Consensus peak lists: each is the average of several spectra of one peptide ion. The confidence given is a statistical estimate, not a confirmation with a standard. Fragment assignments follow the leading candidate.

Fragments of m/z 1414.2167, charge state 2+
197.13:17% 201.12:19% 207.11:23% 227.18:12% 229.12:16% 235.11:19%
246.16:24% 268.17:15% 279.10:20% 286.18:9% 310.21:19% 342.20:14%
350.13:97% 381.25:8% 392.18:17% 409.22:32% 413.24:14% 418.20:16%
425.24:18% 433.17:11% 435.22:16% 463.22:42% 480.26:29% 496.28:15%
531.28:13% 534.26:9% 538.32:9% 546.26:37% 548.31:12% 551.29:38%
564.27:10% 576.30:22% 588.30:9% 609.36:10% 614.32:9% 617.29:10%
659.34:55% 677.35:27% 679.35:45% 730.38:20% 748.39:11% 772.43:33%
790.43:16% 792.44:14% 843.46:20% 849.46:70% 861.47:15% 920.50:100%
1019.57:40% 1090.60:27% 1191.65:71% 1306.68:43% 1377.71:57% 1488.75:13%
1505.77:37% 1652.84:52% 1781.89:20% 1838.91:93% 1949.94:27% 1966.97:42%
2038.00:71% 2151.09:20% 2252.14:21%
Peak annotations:
y2 +AR	246.16
y3 +Y	409.22
y4 +A	480.26
y5 +A	551.29
y6 +Q	679.35
y7 +L	792.44
y8 +G	849.46
y9 +A	920.50
y10 +V	1019.57
y11 +A	1090.60
y12 +T	1191.65
y13 +D	1306.68
y14 +A	1377.71
y15 +Q	1505.77
y16 +F	1652.84
y17 +E	1781.89
y18 +G	1838.91
y19 +Q	1966.97
y20 +A	2038.00
y21 +L	2151.09
y22 +T	2252.14
b2 +AY	235.11
b3 +D	350.13
b4 +L	463.22
b5 +L	576.30
b6 +T	677.35
b7 +L	790.43
b8 +A	861.47
y15-17	1488.75
y19-17	1949.94
b6-18	659.34
b7-18	772.43
b8-18	843.46
a2	207.11
a4	435.22
a5	548.31
DL-28 internal	201.12
LL internal	227.18
DL internal	229.12
TLA-18 internal	268.17
YD internal	279.10
TLA internal	286.18
DLL internal	342.20
YDL internal	392.18
Leading candidate: AYDLLTLAQGEFQADTAVAGLQAAYAR, probability 99%
Modifications: none
Elemental formula: C126H195N33O41
Theoretical neutral mass: 2826.4188 Da
Share of listed intensity explained: 85%
From protein: 2,3-bisphosphoglycerate-independent phosphoglycerate mutase (gpmI, P37689)
Order not fixed by the main ion series: A1-Y2, A26-R27

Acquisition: The sample analysed here came from Escherichia coli. Which fragmentation method? HCD.